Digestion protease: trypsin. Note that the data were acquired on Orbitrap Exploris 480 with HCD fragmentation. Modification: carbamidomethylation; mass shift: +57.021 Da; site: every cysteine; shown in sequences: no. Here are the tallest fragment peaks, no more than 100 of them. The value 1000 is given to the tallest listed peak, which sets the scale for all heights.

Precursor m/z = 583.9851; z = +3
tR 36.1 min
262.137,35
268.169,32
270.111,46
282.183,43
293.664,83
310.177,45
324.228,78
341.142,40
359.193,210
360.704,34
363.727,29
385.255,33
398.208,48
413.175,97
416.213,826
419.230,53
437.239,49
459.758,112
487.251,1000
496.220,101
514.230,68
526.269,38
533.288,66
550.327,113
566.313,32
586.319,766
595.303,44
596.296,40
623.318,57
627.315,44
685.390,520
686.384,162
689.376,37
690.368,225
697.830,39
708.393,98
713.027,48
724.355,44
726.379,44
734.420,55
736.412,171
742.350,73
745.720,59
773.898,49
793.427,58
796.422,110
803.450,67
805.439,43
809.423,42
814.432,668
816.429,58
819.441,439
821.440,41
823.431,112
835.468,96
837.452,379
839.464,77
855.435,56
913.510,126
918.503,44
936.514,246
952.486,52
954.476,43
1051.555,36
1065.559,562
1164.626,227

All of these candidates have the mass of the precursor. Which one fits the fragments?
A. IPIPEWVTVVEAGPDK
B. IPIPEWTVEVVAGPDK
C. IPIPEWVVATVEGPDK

Choose B, IPIPEWTVEVVAGPDK. Compare the matched b and y ions: 10 for A, 16 for B and 7 for C.

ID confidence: 0.99
Assigned peaks: y2 = 262.137; internal GPD = 270.111; y6(2+) = 293.664; b3 = 324.228; y3 = 359.193; y4-H2O = 398.208; y4 = 416.213; internal PIPE = 437.239; y5 = 487.251; internal PEWT = 514.230; internal IPEW = 526.269; b5 = 550.327; y6 = 586.319; internal PIPEW = 623.318; y7 = 685.390; b6 = 736.412; y8-H2O = 796.422; y8 = 814.432; b7-H2O = 819.441; b7 = 837.452; y9 = 913.510; b8-H2O = 918.503; b8 = 936.514; b9 = 1065.559; b10 = 1164.626